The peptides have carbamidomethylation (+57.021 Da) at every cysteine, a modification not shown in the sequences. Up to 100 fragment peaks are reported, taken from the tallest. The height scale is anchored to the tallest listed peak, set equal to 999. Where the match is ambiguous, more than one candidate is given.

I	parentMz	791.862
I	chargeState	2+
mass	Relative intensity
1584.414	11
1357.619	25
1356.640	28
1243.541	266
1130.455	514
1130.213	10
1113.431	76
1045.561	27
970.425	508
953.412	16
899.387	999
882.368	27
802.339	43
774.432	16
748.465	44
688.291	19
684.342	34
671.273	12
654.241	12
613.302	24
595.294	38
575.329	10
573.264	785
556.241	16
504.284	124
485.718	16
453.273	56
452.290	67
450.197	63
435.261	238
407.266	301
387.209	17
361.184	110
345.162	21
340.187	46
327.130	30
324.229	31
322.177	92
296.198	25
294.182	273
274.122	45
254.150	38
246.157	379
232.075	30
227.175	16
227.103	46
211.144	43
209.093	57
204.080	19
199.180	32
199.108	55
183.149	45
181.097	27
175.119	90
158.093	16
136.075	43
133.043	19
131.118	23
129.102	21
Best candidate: EPILCAPNDPDDAR (0.99)
Formula: C65H103N19O25S | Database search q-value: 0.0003 | Precursor neutral mass: 1581.709 Da
Assigned peaks: [(133.043, "immonium C(cam)"), (158.093, "y1-17"), (175.119, "y1"), (183.149, "internal PI-28"), (199.108, "a2"), (199.180, "internal IL-28"), (204.080, "internal CA-28"), (209.093, "b2-18"), (211.144, "internal PI"), (227.103, "b2"), (227.175, "internal IL"), (232.075, "internal CA"), (246.157, "y2"), (274.122, "internal LC"), (322.177, "b3-18"), (324.229, "internal PIL"), (327.130, "internal PND"), (340.187, "b3"), (345.162, "internal LCA"), (361.184, "y3"), (387.209, "internal ILC"), (435.261, "b4-18"), (450.197, "y8(2+)"), (453.273, "b4"), (485.718, "y9(2+)"), (556.241, "y5-17"), (573.264, "y5"), (595.294, "b5-18"), (613.302, "b5"), (654.241, "internal PNDPDD"), (684.342, "b6"), (688.291, "y6"), (802.339, "y7"), (882.368, "y8-17"), (899.387, "y8"), (970.425, "y9"), (1113.431, "y10-17"), (1130.455, "y10"), (1243.541, "y11")]

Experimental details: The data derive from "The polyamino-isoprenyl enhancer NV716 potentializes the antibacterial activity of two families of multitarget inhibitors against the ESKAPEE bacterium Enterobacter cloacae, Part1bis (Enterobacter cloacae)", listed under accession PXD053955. Organism of origin: Enterobacter cloacae. The sample: strain: ATCC 23355; material: cell lysate; extract: streptavidin enrichment of click-labelled proteins. The digest was prepared with trypsin. Analysis was carried out on Q Exactive Plus. Processing: isotope clusters collapsed and converted to charge 1; other peaks left as measured.